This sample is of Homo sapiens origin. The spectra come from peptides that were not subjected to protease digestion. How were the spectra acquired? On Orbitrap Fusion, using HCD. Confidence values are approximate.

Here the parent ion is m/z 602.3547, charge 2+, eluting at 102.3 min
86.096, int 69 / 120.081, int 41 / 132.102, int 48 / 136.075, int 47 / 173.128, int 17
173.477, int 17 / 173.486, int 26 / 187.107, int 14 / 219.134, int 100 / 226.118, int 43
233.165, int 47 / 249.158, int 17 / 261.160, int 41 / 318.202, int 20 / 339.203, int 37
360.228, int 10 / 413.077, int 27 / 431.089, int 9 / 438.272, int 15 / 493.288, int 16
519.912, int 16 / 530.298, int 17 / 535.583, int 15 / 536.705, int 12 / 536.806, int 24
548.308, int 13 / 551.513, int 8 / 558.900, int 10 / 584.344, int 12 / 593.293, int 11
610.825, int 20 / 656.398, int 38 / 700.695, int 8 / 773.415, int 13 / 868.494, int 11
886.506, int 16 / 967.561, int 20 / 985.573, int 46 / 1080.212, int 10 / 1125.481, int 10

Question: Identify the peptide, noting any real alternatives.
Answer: FLVSTPQIVSL (confident)

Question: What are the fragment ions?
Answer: 86.10 (Imm-L/I) | 120.08 (Imm-F) | 132.10 (y1) | 187.11 (internal-VS) | 219.13 (y2) | 226.12 (internal-PQ) | 233.17 (a2) | 261.16 (b2) | 318.20 (y3) | 339.20 (internal-PQI) | 360.23 (b3) | 438.27 (internal-PQIV) | 530.30 (b5-H2O) | 548.31 (b5) | 656.40 (y6) | 773.42 (b7) | 868.49 (b8-H2O) | 886.51 (b8) | 967.56 (b9-H2O) | 985.57 (b9)